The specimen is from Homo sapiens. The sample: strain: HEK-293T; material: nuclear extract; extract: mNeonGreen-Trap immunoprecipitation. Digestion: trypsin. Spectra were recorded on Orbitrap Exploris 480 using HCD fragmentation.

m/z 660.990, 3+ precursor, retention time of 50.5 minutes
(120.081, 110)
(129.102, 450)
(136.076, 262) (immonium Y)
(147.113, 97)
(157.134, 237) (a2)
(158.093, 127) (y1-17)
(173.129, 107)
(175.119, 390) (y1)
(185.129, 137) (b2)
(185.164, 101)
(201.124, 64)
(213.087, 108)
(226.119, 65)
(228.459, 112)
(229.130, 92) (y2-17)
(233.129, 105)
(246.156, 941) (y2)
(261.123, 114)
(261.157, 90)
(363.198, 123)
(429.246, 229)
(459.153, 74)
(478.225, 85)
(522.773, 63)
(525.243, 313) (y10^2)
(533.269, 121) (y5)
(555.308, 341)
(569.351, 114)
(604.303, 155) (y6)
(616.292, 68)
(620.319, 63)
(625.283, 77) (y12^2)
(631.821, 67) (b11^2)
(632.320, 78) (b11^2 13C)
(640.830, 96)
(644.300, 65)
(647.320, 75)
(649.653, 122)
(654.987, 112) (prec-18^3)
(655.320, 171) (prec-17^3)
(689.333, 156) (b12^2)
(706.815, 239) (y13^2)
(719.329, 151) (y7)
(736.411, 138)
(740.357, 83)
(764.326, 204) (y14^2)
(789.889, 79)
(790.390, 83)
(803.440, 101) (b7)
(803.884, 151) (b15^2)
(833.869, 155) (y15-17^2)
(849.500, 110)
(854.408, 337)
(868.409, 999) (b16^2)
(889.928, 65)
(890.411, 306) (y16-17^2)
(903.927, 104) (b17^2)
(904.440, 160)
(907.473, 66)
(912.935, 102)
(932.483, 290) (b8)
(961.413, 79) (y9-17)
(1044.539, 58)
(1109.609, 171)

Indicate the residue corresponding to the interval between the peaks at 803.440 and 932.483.
The spacing comes out at 129.043. That corresponds to glutamate (E), residue mass 129.043.

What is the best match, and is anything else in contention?
ALLRDYAEACRDASAEAR
How sure: confident, 99%